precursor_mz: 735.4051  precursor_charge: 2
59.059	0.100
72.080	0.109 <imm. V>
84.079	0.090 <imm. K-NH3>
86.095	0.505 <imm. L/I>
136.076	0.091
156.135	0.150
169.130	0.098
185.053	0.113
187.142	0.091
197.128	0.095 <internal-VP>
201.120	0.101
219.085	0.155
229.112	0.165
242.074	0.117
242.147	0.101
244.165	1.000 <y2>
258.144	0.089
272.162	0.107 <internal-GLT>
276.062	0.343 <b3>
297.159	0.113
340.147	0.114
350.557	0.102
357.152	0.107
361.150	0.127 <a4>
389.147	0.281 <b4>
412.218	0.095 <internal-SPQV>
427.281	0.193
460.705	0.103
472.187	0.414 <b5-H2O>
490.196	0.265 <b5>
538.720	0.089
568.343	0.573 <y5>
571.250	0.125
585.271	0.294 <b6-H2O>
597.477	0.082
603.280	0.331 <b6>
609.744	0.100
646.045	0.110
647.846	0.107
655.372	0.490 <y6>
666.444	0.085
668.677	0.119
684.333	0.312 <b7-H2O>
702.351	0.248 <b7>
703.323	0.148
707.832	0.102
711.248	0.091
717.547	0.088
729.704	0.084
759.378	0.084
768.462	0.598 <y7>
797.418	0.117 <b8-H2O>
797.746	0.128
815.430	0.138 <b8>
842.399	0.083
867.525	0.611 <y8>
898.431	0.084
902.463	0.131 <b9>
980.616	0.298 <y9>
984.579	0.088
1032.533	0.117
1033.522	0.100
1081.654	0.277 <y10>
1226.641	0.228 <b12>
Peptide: DCGLTIVLSPQVPK (prob. 0.99)
Precursor mass error: -0.2 ppm; Intensity explained: 66%; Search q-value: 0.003; Neutral mass: 1468.796 Da; Order not shown by the fragments: D1-G3, P10-V12, P13-K14

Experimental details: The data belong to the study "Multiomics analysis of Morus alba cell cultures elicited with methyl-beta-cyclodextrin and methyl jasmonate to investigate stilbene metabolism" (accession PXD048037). The sample under study is from Morus alba. The sample: material: suspension culture cells; extract: total protein, phenol extraction, tryptic digest. The peptides result from digestion with trypsin. Setup: 6550 iFunnel Q-TOF LC/MS, CID.